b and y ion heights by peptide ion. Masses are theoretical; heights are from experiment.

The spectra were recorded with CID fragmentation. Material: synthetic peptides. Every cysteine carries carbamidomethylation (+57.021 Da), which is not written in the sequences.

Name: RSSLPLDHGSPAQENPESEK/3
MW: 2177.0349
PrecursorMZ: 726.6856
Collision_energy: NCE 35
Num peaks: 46
244.140 2 b2
276.155 4 y2
331.172 2 b3
352.167 2 y6 2+
363.187 13 y3
385.214 1 b7 2+
416.688 10 y7 2+
444.257 22 b4
453.743 39 b8 2+
482.254 37 b9 2+
492.230 6 y4
516.236 2 y9 2+
525.770 100 b10 2+
541.309 6 b5
564.762 42 y10 2+
574.296 6 b11 2+
589.283 33 y5
608.278 5 y11 2+
609.815 17 b12 2+
636.789 6 y12 2+
654.393 26 b6
673.844 19 b13 2+
703.326 24 y6
705.318 42 y13 2+
738.365 14 b14 2+
762.832 4 y14 2+
769.420 75 b7
795.387 46 b15 2+
832.368 17 y7
843.913 3 b16 2+
867.900 11 y16 2+
906.479 20 b8
908.435 35 b17 2+
951.951 10 b18 2+
960.427 15 y8
963.501 7 b9
967.958 4 y18 2+
1011.474 6 y19 2+
1016.472 24 b19 2+
1031.464 13 y9
1050.533 20 b10
1128.517 99 y10
1147.585 1 b11
1215.549 11 y11
1218.623 2 b12
1272.570 21 y12

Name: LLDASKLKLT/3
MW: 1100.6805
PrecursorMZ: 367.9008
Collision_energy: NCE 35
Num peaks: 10
227.175 10 b2
233.150 1 y2
342.202 2 b3
345.231 1 y6 2+
380.750 8 y7 2+
435.276 2 b8 2+
438.263 100 y8 2+
474.329 3 y4
491.818 1 b9 2+
494.806 81 y9 2+

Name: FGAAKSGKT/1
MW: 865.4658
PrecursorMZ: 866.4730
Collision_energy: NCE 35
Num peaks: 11
276.134 6 b3
347.171 11 b4
392.214 2 y4
475.266 13 b5
520.309 7 y5
562.298 25 b6
591.346 6 y6
619.320 16 b7
662.383 5 y7
719.405 2 y8
747.415 100 b8

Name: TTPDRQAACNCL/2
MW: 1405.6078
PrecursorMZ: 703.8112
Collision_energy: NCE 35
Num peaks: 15
292.133 3 y2
406.175 4 y3
566.206 9 y4
571.283 3 b5
602.763 100 y10 2+
637.243 8 y5
638.264 15 b11 2+
653.287 2 y11 2+
770.379 10 b7
836.339 1 y7
841.416 12 b8
992.440 2 y8
1001.447 6 b9
1115.490 5 b10
1204.520 5 y10

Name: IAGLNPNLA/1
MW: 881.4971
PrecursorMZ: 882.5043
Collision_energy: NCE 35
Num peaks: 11
317.182 1 y3
355.234 2 b4
414.235 41 y4
469.277 30 b5
528.278 23 y5
566.330 3 b6
641.362 2 y6
680.373 18 b7
698.383 13 y7
769.420 4 y8
793.457 100 b8

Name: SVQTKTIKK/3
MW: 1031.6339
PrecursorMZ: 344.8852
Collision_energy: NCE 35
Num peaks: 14
147.113 4 y1
187.108 30 b2
245.173 3 y4 2+
272.658 2 b5 2+
275.208 2 y2
309.221 2 y5 2+
315.166 3 b3
323.182 2 b6 2+
359.745 15 y6 2+
388.292 3 y3
423.774 100 y7 2+
443.771 2 b8 2+
473.308 12 y8 2+
489.340 6 y4

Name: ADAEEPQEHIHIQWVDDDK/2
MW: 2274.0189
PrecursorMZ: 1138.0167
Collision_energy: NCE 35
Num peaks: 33
377.167 5 y3
492.194 8 y4
516.194 1 b5
591.262 7 y5
741.305 3 b7
749.850 7 b13 2+
767.868 2 y12 2+
777.341 17 y6
842.889 4 b14 2+
870.348 5 b8
880.424 55 y14 2+
892.424 4 b15 2+
905.400 10 y7
944.945 12 y15 2+
949.937 11 b16 2+
1007.406 52 b9
1009.466 17 y16 2+
1018.484 11 y8
1044.985 100 y17 2+
1064.964 39 b18 2+
1102.498 6 y18 2+
1120.491 35 b10
1155.543 24 y9
1257.549 14 b11
1268.627 11 y10
1370.634 23 b12
1405.686 13 y11
1498.692 21 b13
1534.729 2 y12
1684.771 5 b14
1759.840 6 y14
1783.840 8 b15
1898.867 10 b16